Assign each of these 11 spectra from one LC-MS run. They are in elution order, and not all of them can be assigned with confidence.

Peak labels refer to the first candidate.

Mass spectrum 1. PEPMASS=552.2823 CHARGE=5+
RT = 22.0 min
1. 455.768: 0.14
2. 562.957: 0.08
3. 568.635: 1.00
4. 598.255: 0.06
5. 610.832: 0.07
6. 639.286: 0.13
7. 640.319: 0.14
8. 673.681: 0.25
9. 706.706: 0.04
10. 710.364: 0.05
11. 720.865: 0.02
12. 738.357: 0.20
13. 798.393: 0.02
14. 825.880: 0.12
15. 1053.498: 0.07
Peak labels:
455.768 → y8^2+
568.635 → y15^3+
673.681 → y18^3+
706.706 → y19^3+
639.286 → b5
738.357 → b6
1053.498 → b9
825.880 → b14^2+
710.364 → a6
598.255 → internal PRDDN
Candidate: DGRFYVVTDPRDDNPVNPRPGTLR as its M+1 isotope, 55%; another sequence or form, 45%

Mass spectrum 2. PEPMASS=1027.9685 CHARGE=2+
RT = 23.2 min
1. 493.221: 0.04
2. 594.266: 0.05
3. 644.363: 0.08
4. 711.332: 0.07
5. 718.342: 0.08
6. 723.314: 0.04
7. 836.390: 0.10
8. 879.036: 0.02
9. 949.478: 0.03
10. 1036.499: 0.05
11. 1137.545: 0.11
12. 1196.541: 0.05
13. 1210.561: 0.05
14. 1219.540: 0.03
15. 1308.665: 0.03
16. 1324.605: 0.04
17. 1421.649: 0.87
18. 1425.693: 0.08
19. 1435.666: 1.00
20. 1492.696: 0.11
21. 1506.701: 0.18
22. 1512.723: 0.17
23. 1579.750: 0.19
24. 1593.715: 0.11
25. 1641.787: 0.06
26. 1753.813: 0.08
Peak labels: no assignments
Candidate: no reliable match

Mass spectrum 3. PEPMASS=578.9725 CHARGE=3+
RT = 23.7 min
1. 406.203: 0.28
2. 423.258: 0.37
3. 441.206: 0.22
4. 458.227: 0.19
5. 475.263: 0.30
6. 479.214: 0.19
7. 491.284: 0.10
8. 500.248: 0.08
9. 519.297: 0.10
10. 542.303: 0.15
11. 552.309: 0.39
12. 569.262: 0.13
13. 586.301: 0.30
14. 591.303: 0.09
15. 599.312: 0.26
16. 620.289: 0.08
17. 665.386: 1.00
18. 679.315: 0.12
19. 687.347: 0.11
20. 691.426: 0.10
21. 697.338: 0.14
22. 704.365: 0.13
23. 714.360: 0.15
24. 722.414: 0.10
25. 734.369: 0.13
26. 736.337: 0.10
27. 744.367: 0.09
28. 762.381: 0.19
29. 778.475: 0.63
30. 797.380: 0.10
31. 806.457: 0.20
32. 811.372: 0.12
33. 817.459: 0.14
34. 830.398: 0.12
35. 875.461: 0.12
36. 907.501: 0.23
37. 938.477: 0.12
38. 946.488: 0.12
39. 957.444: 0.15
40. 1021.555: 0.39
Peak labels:
423.258 → y3
552.309 → y4
665.386 → y5
778.475 → y6
907.501 → y7
1021.555 → y8
458.227 → b4
586.301 → b5
714.360 → b6
957.444 → b8
479.214 → b8^2+
687.347 → y11-18^2+
441.206 → b4-17
569.262 → b5-17
697.338 → b6-17
811.372 → b7-17
Candidate: K(cam)SANQQNEILEYLK, 45%; (cam)-KSANQQNEILEYLK, 25%; another sequence or form, 30%
The fragments leave the site open.

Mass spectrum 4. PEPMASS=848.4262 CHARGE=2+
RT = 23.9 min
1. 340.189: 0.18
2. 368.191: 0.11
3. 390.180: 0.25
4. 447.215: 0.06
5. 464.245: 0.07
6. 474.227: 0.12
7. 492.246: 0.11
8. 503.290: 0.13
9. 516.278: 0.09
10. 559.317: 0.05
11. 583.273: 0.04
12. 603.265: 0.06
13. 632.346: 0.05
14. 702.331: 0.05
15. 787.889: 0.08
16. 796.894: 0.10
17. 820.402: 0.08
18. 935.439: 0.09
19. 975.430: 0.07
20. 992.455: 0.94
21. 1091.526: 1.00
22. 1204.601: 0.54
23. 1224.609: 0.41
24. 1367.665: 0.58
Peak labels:
503.290 → y4
820.402 → y7
935.439 → y8
992.455 → y9
1091.526 → y10
1204.601 → y11
1367.665 → y12
492.246 → b5
975.430 → y9-17
474.227 → b5-18
Candidate: GASIYIVGDSTEIN(deam)QK, 75%; GASIYIVGDSTEINQ(deam)K, 10%; another sequence or form, 15%
The fragments leave the site open.

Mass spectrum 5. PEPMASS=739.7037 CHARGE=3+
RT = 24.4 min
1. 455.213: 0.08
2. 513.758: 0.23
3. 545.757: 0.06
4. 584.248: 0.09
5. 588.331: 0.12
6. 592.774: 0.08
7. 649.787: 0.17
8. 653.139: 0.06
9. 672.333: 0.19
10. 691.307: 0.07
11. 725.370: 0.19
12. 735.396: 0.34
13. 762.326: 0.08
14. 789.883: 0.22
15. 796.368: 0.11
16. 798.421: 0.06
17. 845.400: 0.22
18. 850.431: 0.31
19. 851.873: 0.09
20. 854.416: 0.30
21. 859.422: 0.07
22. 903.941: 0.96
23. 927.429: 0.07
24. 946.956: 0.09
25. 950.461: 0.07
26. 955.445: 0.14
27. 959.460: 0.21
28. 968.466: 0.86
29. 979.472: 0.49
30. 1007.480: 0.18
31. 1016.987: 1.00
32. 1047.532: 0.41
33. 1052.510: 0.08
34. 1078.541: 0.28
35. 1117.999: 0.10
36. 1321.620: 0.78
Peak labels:
588.331 → y5
735.396 → y6
850.431 → y7
979.472 → y8
1078.541 → y9
1321.620 → y12
725.370 → y13^2+
789.883 → y14^2+
854.416 → y15^2+
903.941 → y16^2+
968.466 → y17^2+
1016.987 → y18^2+
1052.510 → y19^2+
845.400 → y15-18^2+
959.460 → y17-18^2+
455.213 → internal PEVE
Candidate: IAPEVEEKGGEVEDFEQLAK, 99%

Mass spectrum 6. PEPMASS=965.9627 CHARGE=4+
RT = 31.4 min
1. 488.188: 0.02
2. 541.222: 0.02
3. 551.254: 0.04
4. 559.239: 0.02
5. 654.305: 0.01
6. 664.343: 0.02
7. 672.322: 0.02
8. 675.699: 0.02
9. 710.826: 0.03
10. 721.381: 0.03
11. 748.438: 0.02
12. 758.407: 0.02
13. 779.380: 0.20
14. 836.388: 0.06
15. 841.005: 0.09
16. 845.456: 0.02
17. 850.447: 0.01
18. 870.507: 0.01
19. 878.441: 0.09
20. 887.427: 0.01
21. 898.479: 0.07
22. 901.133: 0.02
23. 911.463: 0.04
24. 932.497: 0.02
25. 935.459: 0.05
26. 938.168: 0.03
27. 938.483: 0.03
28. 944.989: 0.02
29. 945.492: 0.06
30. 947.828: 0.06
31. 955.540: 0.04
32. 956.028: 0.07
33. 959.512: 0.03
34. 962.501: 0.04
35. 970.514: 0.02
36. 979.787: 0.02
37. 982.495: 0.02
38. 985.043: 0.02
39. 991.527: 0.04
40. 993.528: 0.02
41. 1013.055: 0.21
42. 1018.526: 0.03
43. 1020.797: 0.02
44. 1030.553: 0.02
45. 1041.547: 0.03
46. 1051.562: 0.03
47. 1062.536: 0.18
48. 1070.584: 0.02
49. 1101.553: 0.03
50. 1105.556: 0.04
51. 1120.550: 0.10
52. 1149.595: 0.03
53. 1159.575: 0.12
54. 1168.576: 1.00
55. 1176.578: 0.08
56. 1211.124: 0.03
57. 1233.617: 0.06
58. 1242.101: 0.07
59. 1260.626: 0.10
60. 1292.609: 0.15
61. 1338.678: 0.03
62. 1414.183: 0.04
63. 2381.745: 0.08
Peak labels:
911.463 → y8
982.495 → y9
1168.576 → y10
898.479 → y15^2+
962.501 → y16^2+
1062.536 → y18^2+
1176.578 → y20^2+
1242.101 → y21^2+
1292.609 → y22^2+
1414.183 → y25^2+
1101.553 → y29^3+
559.239 → b6
672.322 → b7
887.427 → b9
1018.526 → y17-17^2+
541.222 → b6-18
654.305 → b7-18
Candidate: SAAEEALQSFSGVTMP(ox)N(deam)AEQPFRLNWASFSTGEKR, 55%; SAAEEALQSFSGVTM(ox)PN(deam)AEQPFRLNWASFSTGEKR, 30%
The fragments leave the site open.

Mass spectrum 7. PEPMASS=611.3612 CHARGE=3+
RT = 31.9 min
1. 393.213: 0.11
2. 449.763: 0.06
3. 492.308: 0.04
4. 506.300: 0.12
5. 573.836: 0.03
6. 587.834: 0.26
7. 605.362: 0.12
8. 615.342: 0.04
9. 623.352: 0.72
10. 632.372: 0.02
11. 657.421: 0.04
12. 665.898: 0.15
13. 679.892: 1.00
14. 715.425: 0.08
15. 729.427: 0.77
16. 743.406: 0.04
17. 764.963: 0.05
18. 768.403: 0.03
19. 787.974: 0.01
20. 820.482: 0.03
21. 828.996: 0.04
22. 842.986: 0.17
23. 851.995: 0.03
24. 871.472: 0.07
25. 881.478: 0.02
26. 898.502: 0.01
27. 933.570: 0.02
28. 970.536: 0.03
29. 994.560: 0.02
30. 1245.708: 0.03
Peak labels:
657.421 → y6
820.482 → y7
933.570 → y8
393.213 → b6^2+
898.502 → b7
449.763 → b7^2+
506.300 → b8^2+
587.834 → b9^2+
1245.708 → b10
623.352 → b10^2+
679.892 → b11^2+
729.427 → b12^2+
842.986 → b14^2+
828.996 → y14-18^2+
768.403 → b6-17
881.478 → b7-17
994.560 → b8-17
605.362 → parent-17^3+
Candidate: RRTLEEILYALVVQK as its M+1 isotope, 90%

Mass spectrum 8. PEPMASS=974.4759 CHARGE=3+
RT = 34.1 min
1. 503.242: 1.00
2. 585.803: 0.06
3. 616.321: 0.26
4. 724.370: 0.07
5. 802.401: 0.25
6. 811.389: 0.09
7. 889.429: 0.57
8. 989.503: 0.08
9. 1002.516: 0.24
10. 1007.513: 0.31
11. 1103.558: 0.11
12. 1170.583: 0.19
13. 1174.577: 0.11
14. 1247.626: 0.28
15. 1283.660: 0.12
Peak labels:
503.242 → y4
616.321 → y5
802.401 → y6
889.429 → y7
1002.516 → y8
1103.558 → y9
1247.626 → y11
724.370 → b6
811.389 → b7
1007.513 → b9
1170.583 → b10
585.803 → b10^2+
1283.660 → b11
989.503 → b9-18
Candidate: EGVKYFSPVYLFDEGSTISWIPC(cam)GR(me), 85%; another sequence or form, 15%

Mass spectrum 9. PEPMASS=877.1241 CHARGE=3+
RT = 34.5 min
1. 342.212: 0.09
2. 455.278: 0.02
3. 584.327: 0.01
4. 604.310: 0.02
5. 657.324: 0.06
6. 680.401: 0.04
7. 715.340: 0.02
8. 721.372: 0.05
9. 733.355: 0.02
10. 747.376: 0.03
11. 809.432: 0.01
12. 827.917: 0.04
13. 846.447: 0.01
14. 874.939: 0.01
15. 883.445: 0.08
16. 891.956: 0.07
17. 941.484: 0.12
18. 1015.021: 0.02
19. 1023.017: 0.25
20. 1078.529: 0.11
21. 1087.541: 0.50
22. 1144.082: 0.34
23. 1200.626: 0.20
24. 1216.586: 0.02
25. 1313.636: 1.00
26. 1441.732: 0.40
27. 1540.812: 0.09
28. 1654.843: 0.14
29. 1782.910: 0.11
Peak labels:
680.401 → y5
809.432 → y6
1087.541 → y8
1216.586 → y9
1313.636 → y10
657.324 → y10^2+
1441.732 → y11
721.372 → y11^2+
1540.812 → y12
1654.843 → y13
827.917 → y13^2+
1782.910 → y14
891.956 → y14^2+
941.484 → y15^2+
1023.017 → y16^2+
1144.082 → y18^2+
1200.626 → y19^2+
455.278 → b4
584.327 → b5
846.447 → b7
883.445 → y14-17^2+
1078.529 → y17-18^2+
342.212 → internal NVK
Candidate: DILLEYVQNVKPEFMEMFVKR as its M+1 isotope, 99%

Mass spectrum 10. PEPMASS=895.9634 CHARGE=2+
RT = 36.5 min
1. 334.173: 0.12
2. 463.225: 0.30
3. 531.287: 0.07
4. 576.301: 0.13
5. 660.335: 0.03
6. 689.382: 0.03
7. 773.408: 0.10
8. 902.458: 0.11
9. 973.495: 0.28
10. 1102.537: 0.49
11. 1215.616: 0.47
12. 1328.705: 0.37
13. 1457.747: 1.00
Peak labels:
531.287 → y4
660.335 → y5
773.408 → y6
902.458 → y7
973.495 → y8
1102.537 → y9
1215.616 → y10
1328.705 → y11
1457.747 → y12
334.173 → b2
576.301 → b4
689.382 → b5
Candidate: (cam)-YIELLEAEIEELNR, 70%; another sequence or form, 30%

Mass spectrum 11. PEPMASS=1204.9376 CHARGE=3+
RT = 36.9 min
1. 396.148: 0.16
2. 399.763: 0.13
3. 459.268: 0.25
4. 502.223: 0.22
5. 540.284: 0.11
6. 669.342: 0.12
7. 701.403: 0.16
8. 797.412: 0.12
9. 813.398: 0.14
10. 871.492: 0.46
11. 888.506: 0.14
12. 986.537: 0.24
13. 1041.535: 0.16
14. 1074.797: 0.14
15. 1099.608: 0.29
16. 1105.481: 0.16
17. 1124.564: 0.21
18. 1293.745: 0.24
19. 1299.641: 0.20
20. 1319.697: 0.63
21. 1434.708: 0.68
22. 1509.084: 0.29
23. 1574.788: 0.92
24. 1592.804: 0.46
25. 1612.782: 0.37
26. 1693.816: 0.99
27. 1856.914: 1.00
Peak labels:
459.268 → y4
701.403 → y6
871.492 → y8
986.537 → y9
1099.608 → y10
1319.697 → y12
1434.708 → y13
1592.804 → y15
1693.816 → y16
1856.914 → y17
502.223 → b5
813.398 → b8
1041.535 → b10
1574.788 → y15-18
669.342 → internal PLTVEE
Candidate: QSQSAPLTVEEQIMTIYTGTN(deam)GYLDGLEIGQVR, 90%

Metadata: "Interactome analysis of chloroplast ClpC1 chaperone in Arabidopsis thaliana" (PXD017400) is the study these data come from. The sample was taken from Arabidopsis thaliana. Sample conditions: material: rosette leaf, StrepTactin affinity eluate. The proteins were cleaved with trypsin. Data were collected on Q Exactive.